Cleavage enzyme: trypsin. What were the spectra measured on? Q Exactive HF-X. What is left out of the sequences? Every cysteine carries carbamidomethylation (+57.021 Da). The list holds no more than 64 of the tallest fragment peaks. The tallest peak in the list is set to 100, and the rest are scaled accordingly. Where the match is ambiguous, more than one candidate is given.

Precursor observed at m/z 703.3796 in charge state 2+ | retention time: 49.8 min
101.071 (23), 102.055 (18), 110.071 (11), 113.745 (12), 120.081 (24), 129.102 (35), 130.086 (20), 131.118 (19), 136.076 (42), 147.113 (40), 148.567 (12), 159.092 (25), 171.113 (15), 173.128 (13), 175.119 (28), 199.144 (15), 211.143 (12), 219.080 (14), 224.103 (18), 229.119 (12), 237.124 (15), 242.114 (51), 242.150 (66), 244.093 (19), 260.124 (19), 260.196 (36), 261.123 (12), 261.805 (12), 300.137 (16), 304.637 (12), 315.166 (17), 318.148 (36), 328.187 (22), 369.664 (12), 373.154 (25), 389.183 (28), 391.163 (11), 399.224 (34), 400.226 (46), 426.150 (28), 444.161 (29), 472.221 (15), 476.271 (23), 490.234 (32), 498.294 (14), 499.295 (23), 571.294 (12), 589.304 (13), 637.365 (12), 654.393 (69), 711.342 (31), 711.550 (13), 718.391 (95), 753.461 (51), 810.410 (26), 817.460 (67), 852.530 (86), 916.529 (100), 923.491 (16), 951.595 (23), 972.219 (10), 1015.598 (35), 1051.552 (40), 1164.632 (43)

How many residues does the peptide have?
Its length is 13 residues.

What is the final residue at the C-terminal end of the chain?
Arginine, R.

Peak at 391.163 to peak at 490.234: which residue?
The residue mass of valine (V) is 99.068, which matches the gap of 99.071.

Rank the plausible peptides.
ATSMVVVPVM(ox)LSR
Posterior probability: 99%

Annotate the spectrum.
175.119 = y1 | 242.114 = b3-H2O | 260.124 = b3 | 300.137 = int. SMV-H2O | 318.148 = int. SMV | 373.154 = b4-H2O | 391.163 = b4 | 400.226 = y7-H2O++ | 472.221 = b5-H2O | 490.234 = b5 | 499.295 = y9-H2O++ | 571.294 = b6-H2O | 589.304 = b6 | 654.393 = y6-CH4SO | 718.391 = y6 | 753.461 = y7-CH4SO | 817.460 = y7 | 852.530 = y8-CH4SO | 916.529 = y8 | 951.595 = y9-CH4SO | 1015.598 = y9